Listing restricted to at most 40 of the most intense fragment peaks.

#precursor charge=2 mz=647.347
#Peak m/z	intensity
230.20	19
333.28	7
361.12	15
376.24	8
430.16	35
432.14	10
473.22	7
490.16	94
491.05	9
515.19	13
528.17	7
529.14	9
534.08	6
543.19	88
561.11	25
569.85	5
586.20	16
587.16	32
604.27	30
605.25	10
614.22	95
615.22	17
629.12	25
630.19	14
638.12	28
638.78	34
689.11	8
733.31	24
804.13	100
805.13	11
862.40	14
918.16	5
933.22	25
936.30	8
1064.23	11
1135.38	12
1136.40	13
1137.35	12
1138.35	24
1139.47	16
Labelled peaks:
| m/z | ion |
|---|---|
| 361.12 | b1 |
| 376.24 | y1 |
| 432.14 | b2 |
| 473.22 | y2-NH3 |
| 490.16 | y2 |
| 491.05 | y2+i |
| 543.19 | b3-H2O |
| 561.11 | b3 |
| 587.16 | y3-H2O |
| 605.25 | y3 |
| 638.12 | prec-H2O^2 |
| 689.11 | b4 |
| 733.31 | y4 |
| 804.13 | b5 |
| 805.13 | b5+i |
| 862.40 | y5 |
| 918.16 | b6 |
| 933.22 | y6 |
Best hit: [TMT6plex]-MAEQDNK[TMT6plex]
Certainty: very high
Not ruled out: none found
Mods: a TMT 6/10/11-plex tag on the N-terminus and a TMT 6/10/11-plex tag on K7; Calculated mass: 1292.6800 Da; Intensity explained: 54%; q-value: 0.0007; Species: Mus musculus

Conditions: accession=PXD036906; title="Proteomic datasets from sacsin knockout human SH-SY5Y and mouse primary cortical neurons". The sample derives from Mus musculus. Protease for the digest: trypsin. The spectra were recorded with CID fragmentation. Fragment m/z values are accurate only to about 0.5.